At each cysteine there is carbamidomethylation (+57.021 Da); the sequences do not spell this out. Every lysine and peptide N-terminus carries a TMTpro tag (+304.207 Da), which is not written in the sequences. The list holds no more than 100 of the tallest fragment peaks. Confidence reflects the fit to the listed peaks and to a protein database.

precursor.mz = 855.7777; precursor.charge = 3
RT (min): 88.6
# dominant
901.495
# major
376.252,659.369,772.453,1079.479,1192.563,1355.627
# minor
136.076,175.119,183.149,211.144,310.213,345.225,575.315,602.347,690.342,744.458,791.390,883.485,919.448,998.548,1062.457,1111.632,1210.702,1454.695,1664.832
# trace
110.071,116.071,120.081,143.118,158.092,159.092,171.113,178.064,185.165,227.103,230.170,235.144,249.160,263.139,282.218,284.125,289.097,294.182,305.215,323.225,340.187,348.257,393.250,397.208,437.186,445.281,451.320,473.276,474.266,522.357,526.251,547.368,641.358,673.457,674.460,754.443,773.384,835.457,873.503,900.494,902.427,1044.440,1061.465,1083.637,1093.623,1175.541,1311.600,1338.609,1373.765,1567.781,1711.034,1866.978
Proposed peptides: {"APEGIEPLVYLCQTDTEAVR": "99%"}
PTMs: only the fixed ones | Elemental formula: C106[13C]7H182N26[15N]2O37S | Mass error: -0.2 ppm | Intensity explained: 93%
Annotation: 175.119: y1+, 345.225: y3+, 474.266: y4+, 575.315: y5+, 690.342: y6+, 791.390: y7+, 919.448: y8+, 1079.479: y9+, 1192.563: y10+, 1355.627: y11+, 1454.695: y12+, 1567.781: y13+, 1664.832: y14+, 376.252: b1+, 602.347: b3+, 659.369: b4+, 772.453: b5+, 901.495: b6+, 998.548: b7+, 1111.632: b8+, 1210.702: b9+, 1373.765: b10+, 158.092: y1-NH3+, 773.384: y7-H2O+, 902.427: y8-NH3+, 1061.465: y9-H2O+, 1062.457: y9-NH3+, 1175.541: y10-NH3+, 1338.609: y11-NH3+, 641.358: b4-H2O+, 754.443: b5-H2O+, 883.485: b6-H2O+, 1093.623: b8-H2O+, 348.257: a1+, 744.458: a5+, 873.503: a6+, 1083.637: a8+, 143.118: internal GI-CO, 171.113: internal GI, 183.149: internal PL-CO, 211.144: internal PL, 227.103: internal PE, 235.144: internal VY-CO, 263.139: internal VY, 284.125: internal PEG, 289.097: internal CQ, 310.213: internal PLV, 340.187: internal IEP, 397.208: internal PEGI, 437.186: internal YLC, 473.276: internal PLVY, 526.251: internal PEGIE, 136.076: imm. Y, 305.215: cleaved tag

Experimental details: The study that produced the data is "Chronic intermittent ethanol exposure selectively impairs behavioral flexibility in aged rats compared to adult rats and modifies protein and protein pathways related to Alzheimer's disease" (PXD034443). This sample is of Rattus norvegicus origin. Experimental condition: material: hippocampus; time: young adult (8 weeks old at start); tmt mix: ethanol gavage and water gavage rats; fraction: 19. Proteins were proteolysed with trypsin. Measured on Q Exactive HF.